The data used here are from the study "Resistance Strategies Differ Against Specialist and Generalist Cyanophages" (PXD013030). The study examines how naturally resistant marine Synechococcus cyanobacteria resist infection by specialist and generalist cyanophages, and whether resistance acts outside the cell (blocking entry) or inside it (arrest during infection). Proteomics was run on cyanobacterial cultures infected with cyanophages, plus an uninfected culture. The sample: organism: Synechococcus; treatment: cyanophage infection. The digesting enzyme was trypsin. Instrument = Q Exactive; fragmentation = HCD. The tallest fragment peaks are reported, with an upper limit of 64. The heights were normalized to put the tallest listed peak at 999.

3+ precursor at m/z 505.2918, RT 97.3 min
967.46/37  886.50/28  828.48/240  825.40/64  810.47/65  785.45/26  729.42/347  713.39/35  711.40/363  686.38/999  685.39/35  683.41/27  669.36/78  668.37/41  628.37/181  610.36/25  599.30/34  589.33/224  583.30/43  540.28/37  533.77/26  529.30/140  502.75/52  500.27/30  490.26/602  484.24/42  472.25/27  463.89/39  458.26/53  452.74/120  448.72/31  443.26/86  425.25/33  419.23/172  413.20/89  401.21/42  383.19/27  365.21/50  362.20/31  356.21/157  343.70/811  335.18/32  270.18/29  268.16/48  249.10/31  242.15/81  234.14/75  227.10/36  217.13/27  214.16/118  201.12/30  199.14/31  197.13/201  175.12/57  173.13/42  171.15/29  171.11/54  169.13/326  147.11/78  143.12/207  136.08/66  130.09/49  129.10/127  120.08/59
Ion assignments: y1 +K 147.11 | y2 +S 234.14 | y4 +GA 362.20 | y5 +G 419.23 | y6 +A 490.26 | y7 +V 589.33 | y8 +P 686.38 | y8²⁺ 343.70 | y9 +V 785.45 | y10 +T 886.50 | b4 458.26 | b5 +A 529.30 | b6 +V 628.37 | b7 +T 729.42 | b7²⁺ 365.21 | b8 +V 828.48 | y1-H2O 129.10 | y1-NH3 130.09 | y6-H2O 472.25 | y8-H2O 668.37 | y8-NH3 669.36 | y8-NH3²⁺ 335.18 | b6-H2O 610.36 | b7-H2O 711.40 | b7-H2O²⁺ 356.21 | b8-H2O 810.47 | int(AV-CO) 143.12 | int(VP-CO) 169.13 | int(AV) 171.11 | int(SL-CO) 173.13 | int(VP) 197.13 | int(SL) 201.12 | int(PVA) 268.16 | int(SLEA) 401.21
Putative peptide: KSLEAVTVPVAGGASK
P(correct): 99%
Modified residues: none
Calculated monoisotopic mass: 1512.8512 Da
Mass error: +1.6 ppm
Explained intensity: 80%
Bond coverage: 11 of 15
Order taken from the database: K1-E4, G13-A14